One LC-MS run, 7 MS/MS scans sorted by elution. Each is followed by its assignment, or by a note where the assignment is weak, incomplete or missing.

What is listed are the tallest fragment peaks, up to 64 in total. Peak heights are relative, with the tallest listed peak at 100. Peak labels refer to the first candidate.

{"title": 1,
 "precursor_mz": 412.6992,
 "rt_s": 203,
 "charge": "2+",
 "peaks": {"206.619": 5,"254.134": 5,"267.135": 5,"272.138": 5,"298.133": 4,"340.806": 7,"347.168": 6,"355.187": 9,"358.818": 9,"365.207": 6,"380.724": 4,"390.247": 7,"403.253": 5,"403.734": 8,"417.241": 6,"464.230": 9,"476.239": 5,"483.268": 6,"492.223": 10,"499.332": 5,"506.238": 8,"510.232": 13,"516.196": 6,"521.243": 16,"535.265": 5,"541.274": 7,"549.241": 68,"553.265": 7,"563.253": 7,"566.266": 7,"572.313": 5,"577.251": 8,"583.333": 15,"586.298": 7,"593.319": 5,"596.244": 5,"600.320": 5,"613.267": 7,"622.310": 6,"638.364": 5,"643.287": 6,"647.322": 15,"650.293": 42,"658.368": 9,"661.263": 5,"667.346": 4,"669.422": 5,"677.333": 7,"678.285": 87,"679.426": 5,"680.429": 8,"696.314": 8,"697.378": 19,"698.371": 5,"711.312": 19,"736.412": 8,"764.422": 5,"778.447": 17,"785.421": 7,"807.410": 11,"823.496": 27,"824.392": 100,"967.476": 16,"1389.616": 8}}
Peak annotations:
| m/z | ion |
|---|---|
| 824.392 | parent |
| 678.285 | b6 |
| 549.241 | b5 |
| 650.293 | a6 |
| 492.223 | b4 |
| 464.230 | a4 |
| 355.187 | y6^2 |
| 553.265 | y5 |
| 661.263 | b6-NH3 |
| 272.138 | b2 |
Candidate sequences:
1) DRGYGEK (more likely than not, 65%)

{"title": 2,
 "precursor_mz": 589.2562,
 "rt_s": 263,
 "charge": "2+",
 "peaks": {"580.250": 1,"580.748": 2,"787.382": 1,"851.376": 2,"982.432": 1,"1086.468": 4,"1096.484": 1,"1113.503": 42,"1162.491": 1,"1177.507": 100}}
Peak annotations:
| m/z | ion |
|---|---|
| 1177.507 | parent |
| 580.748 | parent-NH3^2 |
| 851.376 | y8 |
| 787.382 | y8-CH4SO |
| 580.250 | y6 |
Candidate sequences:
1) GGPDDRGM[Oxidation]GGSR (about even, 60%)

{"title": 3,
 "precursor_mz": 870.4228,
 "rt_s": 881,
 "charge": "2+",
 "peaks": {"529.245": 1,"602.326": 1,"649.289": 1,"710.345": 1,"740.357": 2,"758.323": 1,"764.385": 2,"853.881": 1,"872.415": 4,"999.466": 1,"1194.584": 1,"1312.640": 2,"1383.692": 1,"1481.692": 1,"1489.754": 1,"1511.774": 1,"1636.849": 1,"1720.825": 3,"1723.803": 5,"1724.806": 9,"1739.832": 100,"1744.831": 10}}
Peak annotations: no assignments
Candidate sequences: no confident match

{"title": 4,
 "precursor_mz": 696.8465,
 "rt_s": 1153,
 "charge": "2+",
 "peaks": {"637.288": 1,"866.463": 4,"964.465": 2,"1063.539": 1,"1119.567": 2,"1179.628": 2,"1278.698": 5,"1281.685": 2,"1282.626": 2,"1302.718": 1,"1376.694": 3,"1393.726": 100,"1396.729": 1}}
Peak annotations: no assignments
Candidate sequences: no confident match

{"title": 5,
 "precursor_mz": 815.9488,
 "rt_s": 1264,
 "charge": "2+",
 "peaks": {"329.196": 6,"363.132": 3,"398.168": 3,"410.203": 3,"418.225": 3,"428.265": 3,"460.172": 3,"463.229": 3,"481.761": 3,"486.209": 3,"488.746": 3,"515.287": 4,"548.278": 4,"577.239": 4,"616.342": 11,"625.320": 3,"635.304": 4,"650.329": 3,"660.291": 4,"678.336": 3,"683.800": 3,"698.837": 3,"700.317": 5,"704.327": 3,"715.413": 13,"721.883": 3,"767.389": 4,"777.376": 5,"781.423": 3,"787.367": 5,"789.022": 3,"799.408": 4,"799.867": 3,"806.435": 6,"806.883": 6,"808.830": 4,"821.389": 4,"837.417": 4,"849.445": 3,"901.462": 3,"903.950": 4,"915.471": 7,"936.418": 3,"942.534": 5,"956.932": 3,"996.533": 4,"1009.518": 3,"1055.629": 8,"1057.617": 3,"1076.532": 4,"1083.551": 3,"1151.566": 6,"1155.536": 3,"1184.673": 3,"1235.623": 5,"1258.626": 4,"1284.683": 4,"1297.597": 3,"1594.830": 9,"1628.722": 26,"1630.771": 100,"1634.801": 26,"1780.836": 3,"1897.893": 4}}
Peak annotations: no assignments
Candidate sequences: no peptide assigned
A peptide near this m/z would explain some peaks: TSSGLELQVVTSVPGR/2 at m/z 815.44, with y3 329.196, y4 428.265, y6 616.342, y7 715.413, y9 942.534

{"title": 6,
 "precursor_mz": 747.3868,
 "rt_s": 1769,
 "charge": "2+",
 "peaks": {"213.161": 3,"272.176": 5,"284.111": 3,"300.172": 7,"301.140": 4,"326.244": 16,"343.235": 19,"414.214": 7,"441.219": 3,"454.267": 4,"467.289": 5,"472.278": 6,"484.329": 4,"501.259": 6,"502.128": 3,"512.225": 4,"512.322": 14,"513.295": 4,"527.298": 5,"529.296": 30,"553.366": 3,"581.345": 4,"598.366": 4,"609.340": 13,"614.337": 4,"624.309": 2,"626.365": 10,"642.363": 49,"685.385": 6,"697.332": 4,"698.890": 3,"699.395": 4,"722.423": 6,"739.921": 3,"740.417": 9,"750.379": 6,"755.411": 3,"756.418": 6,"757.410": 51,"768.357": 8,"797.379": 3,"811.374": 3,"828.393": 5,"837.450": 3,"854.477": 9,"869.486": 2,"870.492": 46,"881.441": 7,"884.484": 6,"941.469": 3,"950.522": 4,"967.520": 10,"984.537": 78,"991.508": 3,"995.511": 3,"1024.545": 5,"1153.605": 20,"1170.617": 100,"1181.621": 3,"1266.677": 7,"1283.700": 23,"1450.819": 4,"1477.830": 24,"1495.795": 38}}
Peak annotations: no assignments
Candidate sequences: none found

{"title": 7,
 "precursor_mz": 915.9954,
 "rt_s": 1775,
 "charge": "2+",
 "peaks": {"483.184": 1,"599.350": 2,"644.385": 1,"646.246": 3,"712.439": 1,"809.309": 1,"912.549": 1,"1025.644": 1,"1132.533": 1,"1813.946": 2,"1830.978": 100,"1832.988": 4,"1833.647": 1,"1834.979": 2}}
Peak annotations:
| m/z | ion |
|---|---|
| 1830.978 | parent |
| 644.385 | y5 |
Candidate sequences:
1) LVILMEPFEDALRER (about even, 60%)

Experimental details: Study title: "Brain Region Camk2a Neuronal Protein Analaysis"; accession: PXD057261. The sample analysed here came from Mus musculus. Brain tissue sonicated in urea/SDS lysis buffer, lipid and nucleic acid removal, pre-clearing, enrichment of azide-labelled proteins on DBCO agarose beads, digestion, desalting; nanoElute C18 25 cm, 32 min gradient, timsTOF Pro DDA-PASEF. Sample details: extract: BONCAT-labelled protein enrichment (DBCO beads). The peptides come from proteins digested with trypsin. Instrument of acquisition: timsTOF Pro.